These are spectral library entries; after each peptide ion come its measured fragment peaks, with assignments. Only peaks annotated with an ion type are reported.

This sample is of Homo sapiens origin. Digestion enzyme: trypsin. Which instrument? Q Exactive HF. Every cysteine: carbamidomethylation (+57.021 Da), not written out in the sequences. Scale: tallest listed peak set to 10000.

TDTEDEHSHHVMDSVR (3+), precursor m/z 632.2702
<peaks>
157.109  1092 <y1-H2O>
158.094  1480 <y1-NH3>
175.119  7077 <y1>
189.086  7102 <a2>
209.140  1096 <internal HV-CO>
217.082  10000 <b2>
225.099  1449 <internal HS>
237.134  1117 <internal HV>
300.119  1530 <b3-H2O>
361.219  9110 <y3>
476.249  1482 <y4>
602.786  1446 <y10^2>
607.286  8883 <y5>
706.355  9058 <y6>
724.821  3091 <y12^2>
789.348  1351 <y13^2>
839.863  1795 <y14^2>
843.407  6665 <y7>
1067.498  3327 <y9>
</peaks>
How sure: 99%

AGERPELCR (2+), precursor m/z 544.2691
<peaks>
158.091  924 <y1-NH3>
175.119  9313 <y1>
414.210  3756 <b4>
448.233  2399 <y3>
640.305  4198 <b6>
674.331  10000 <y5>
</peaks>
How sure: 99%

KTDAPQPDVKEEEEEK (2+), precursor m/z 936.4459
<peaks>
226.119  2076 <internal PQ>
258.148  748 <y2-H2O>
276.156  1343 <y2>
345.175  1547 <b3>
388.216  932 <a4>
416.212  3733 <b4>
534.249  926 <y4>
624.304  880 <b6-NH3>
641.329  3005 <b6>
792.314  1072 <y6>
853.395  1550 <b8>
920.423  1135 <y7>
1019.479  3491 <y8>
1231.573  9814 <y10>
1456.675  10000 <y12>
1527.690  1409 <y13>
</peaks>
How sure: 99%

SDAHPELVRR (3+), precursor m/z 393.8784
<peaks>
175.071  2181 <a2>
175.118  8960 <y1>
203.065  4216 <b2>
376.723  898 <y6-NH3^2>
385.236  10000 <y6^2>
453.765  792 <y7^2>
526.345  887 <y4-NH3>
543.375  864 <y4>
595.352  2319 <internal PELVR>
752.440  1175 <y6-NH3>
769.465  3215 <y6>
</peaks>
How sure: 99%